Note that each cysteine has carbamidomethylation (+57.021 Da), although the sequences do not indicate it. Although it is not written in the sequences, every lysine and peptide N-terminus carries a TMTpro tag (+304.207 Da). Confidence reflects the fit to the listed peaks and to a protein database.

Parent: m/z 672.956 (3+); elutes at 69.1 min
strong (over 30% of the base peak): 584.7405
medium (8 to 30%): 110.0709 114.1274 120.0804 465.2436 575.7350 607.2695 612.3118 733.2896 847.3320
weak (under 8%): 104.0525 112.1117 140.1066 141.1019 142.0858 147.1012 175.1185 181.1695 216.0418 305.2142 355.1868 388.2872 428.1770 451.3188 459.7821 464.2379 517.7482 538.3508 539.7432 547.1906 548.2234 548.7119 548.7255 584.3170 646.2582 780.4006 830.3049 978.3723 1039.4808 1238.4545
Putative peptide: CFPAGSDMNSVY(ph)ER [99%]
Theoretical neutral mass: 2015.8443 Da
Matched intensity: 39%
Backbone bonds with an ion: 9 of 13
Taxon: Homo sapiens
Residues the ladder does not order: P3-A4, G5-D7, Y12-E13
Labelled peaks: y1 at 175.1185 | y3 at 547.1906 | y4 at 646.2582 | y5 at 733.2896 | y6 at 847.3320 | y7 at 978.3723 | b1 at 465.2436 | b2 at 612.3118 | b4 at 780.4006 | b7 at 1039.4808 | y6-NH3 at 830.3049 | a2 at 584.3170 | internal PAGSD at 428.1770 | imm. M at 104.0525 | imm. F at 120.0804 | imm. Y(ph) at 216.0418 | tag ion at 305.2142

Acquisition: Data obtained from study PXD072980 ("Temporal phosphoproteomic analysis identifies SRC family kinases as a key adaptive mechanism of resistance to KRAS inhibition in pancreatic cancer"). Organism: Homo sapiens. Conditions of this sample: strain: Panc 04.03; material: pancreatic cancer cells. Digestion was done with trypsin. Setup: Orbitrap Exploris 480, HCD.